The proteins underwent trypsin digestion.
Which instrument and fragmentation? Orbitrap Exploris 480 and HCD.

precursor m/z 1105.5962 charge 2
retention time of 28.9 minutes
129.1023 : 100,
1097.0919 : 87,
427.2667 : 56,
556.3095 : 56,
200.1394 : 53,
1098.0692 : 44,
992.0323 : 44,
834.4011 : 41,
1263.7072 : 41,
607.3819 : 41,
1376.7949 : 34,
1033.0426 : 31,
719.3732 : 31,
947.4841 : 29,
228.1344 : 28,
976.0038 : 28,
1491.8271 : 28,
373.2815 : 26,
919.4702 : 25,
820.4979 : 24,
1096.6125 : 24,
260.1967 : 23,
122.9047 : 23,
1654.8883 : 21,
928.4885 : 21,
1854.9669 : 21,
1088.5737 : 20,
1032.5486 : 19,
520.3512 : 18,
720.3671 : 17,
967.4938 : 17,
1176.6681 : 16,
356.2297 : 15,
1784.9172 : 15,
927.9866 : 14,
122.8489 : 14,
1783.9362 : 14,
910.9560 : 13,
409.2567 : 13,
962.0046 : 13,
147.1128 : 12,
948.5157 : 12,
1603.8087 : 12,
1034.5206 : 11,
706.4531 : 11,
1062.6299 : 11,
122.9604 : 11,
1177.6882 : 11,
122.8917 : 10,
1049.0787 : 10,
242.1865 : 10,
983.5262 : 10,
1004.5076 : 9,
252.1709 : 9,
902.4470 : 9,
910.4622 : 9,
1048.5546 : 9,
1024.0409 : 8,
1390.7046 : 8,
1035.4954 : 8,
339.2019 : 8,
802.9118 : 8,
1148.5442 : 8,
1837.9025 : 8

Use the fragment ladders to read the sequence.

In neutral form, the 2+ precursor at m/z 1105.5962 has a mass of 2209.178 Da.

The y ions, taken from the C-terminus, build up from water plus a proton (19.018):
y1 147.1128: +128.0950 = K
y2 260.1967: +113.0839 = L/I
y3 373.2815: +113.0848 = L/I
y4 520.3512: +147.0697 = F
y5 607.3819: +87.0307 = S
y6 706.4531: +99.0712 = V
y7 820.4979: +114.0448 = N
y9 1062.6299: +242.1320 = a gap (could be E + L/I, or K + N, in either order)
y10 1176.6681: +114.0382 = N
y11 1263.7072: +87.0391 = S
y12 1376.7949: +113.0877 = L/I
y13 1491.8271: +115.0322 = D
y14 1654.8883: +163.0612 = Y
y15 1783.9362: +129.0479 = E
y16 1854.9669: +71.0307 = A
Difference between MH+ and the last y ion: 355.22 = a gap that this step does not resolve

For the b series, read from the N-terminus and start from a proton (1.007):
b2 228.1344: +227.1271 = a gap (could be A + R, or L/I + N, or Q + V, in either order)
b3 356.2297: +128.0953 = K
b4 427.2667: +71.0370 = A
b5 556.3095: +129.0428 = E
b6 719.3732: +163.0637 = Y
b7 834.4011: +115.0279 = D
b8 947.4841: +113.0830 = L/I
b9 1034.5206: +87.0365 = S
b10 1148.5442: +114.0236 = N
b? 1603.8087: +455.2645 = a gap that this step does not resolve
b? 1837.9025: +234.0938 = a gap (could be A + Y, or F + S, or H + P, in either order)
Between the last b ion and the whole peptide (MH+ - H2O): 354.27 = a gap that this step does not resolve

These steps get as far as (227.1271 Da)KAEYDLSN(242.1320 Da)NVSFLLK, leaving the gaps open. Mass does not tell L from I, so L stands for either.

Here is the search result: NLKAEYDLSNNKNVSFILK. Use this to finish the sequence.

- NL: calculated 227.127, observed 227.1271
- NK: calculated 242.138, observed 242.1320
The whole peptide comes to 2209.174 Da, against 2209.178 measured.

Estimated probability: 0.99
Fragment assignments:
  129.10 y1-H2O
  147.11 y1
  200.14 a2
  228.13 b2
  242.19 y2-H2O
  260.20 y2
  339.20 b3-NH3
  356.23 b3
  373.28 y3
  409.26 b4-H2O
  427.27 b4
  520.35 y4
  556.31 b5
  607.38 y5
  706.45 y6
  719.37 b6
  820.50 y7
  834.40 b7
  910.46 b16-H2O^2
  910.96 b16-NH3^2
  919.47 b16^2
  927.99 y16^2
  928.49 y16^2 13C
  947.48 b8
  967.49 b17-NH3^2
  976.00 b17^2
  983.53 y17-NH3^2
  992.03 y17^2
  1024.04 b18-NH3^2
  1032.55 b18^2
  1033.04 b18^2 13C
  1034.52 b9
  1062.63 y9
  1097.09 prec-NH3^2
  1148.54 b10
  1176.67 y10
  1263.71 y11
  1376.79 y12
  1390.70 b12
  1491.83 y13
  1603.81 b14
  1654.89 y14
  1783.94 y15
  1837.90 b16
  1854.97 y16